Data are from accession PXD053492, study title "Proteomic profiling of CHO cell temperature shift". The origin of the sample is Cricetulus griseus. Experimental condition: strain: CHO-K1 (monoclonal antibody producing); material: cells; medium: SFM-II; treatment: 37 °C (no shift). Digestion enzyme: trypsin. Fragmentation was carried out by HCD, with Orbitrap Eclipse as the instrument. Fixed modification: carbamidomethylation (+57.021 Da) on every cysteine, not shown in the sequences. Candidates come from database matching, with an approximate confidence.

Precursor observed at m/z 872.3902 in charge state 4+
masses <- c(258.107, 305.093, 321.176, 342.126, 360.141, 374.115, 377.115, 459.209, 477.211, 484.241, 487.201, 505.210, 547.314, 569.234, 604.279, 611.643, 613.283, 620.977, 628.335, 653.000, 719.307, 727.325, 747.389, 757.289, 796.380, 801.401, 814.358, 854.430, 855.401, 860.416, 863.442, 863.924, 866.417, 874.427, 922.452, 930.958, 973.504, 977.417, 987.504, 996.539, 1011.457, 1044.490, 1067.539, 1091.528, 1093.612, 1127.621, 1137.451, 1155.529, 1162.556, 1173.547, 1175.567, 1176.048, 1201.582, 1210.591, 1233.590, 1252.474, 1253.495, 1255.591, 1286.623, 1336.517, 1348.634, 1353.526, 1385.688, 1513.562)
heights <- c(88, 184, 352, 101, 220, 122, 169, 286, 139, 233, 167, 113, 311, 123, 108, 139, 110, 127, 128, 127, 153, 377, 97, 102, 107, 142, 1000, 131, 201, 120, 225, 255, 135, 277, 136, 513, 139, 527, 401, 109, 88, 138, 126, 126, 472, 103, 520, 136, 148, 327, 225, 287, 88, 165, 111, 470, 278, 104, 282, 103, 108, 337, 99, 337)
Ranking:
#1 CGSSLVDKPFAAKEEQLLCTDCYSNEYSSK	secure
Modified residues: only the fixed ones; Chemical formula: C147H228N38O54S3; Calculated monoisotopic mass: 3485.5425 Da; Precursor mass error: -3.1 ppm; Backbone bonds with an ion: 19 of 29; From protein: Four and a half LIM domains 2 (Fhl2, G3H5P2); Organism: Cricetulus griseus; Precursor neutral mass: 3485.532 Da; Stretches of unproven order: C1-S3, S4-L5, K8-F10, K13-Q16, S28-K30
Ions assigned: 258.107 [internal EQ], 305.093 [b3], 321.176 [y3], 374.115 [b4-H2O], 377.115 [internal CTD], 477.211 [a5], 484.241 [y4], 487.201 [b5-H2O], 505.210 [b5], 569.234 [y9++], 604.279 [b6], 613.283 [y5], 620.977 [b17+++], 719.307 [b7], 727.325 [y6], 757.289 [y12++], 814.358 [y7], 874.427 [b16++], 922.452 [b17-NH3++], 930.958 [b17++], 977.417 [y8], 987.504 [b18++], 1067.539 [b19++], 1091.528 [b10], 1137.451 [y9], 1162.556 [b11], 1175.567 [b21++], 1233.590 [b12], 1252.474 [y10], 1255.591 [b22++], 1336.517 [y11-NH3], 1353.526 [y11], 1513.562 [y12]